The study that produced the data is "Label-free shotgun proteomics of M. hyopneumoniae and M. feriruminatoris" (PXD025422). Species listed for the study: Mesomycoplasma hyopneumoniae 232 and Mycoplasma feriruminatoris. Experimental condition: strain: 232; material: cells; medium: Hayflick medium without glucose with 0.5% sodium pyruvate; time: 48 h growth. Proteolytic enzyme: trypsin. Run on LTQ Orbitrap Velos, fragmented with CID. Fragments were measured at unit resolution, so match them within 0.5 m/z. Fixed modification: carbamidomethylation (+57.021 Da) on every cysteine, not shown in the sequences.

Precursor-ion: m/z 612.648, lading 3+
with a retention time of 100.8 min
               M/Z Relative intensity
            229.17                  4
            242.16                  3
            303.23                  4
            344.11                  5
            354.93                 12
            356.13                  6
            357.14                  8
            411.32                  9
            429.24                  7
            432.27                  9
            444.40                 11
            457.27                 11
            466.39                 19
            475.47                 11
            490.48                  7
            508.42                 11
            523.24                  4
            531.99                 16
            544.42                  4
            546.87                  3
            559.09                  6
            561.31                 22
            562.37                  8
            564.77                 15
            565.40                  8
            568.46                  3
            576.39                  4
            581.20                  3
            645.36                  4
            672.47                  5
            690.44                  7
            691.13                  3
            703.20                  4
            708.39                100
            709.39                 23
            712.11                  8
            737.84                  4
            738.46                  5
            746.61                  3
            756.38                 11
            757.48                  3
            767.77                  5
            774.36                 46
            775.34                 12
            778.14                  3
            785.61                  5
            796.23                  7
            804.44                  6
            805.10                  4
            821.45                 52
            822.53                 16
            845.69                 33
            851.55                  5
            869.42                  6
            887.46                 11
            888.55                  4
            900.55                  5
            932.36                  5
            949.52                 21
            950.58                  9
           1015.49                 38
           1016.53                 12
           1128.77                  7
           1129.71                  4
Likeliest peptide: VEDISTEIQIFEEGVK - almost certain, 99%
PTMs: none | Calculated mass: 1834.9200 Da | Matched intensity: 77% | Bonds covered: 11 of 15 | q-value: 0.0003 | Source protein: Phosphoenolpyruvate-protein phosphotransferase (ptsI, Q600I5) | Species: Mesomycoplasma hyopneumoniae | Order not shown by the fragments: V1-D3, S5-T6, G14-V15
Assigned peaks:
303.23	y3+
344.11	b3+
354.93	y6++
411.32	y7++
429.24	a4+
432.27	y4+
444.40	b8++
457.27	b4+
466.39	y8-H2O++
475.47	y8++
508.42	b9++
531.99	y9++
561.31	y5+
562.37	y5+ 13C
564.77	b10++
645.36	b6+
708.39	y6+
709.39	y6+ 13C
756.38	b7-H2O+
757.48	b7-H2O+ 13C
774.36	b7+
775.34	b7+ 13C
821.45	y7+
822.53	y7+ 13C
845.69	b15++
887.46	b8+
888.55	b8+ 13C
949.52	y8+
950.58	y8+ 13C
1015.49	b9+
1016.53	b9+ 13C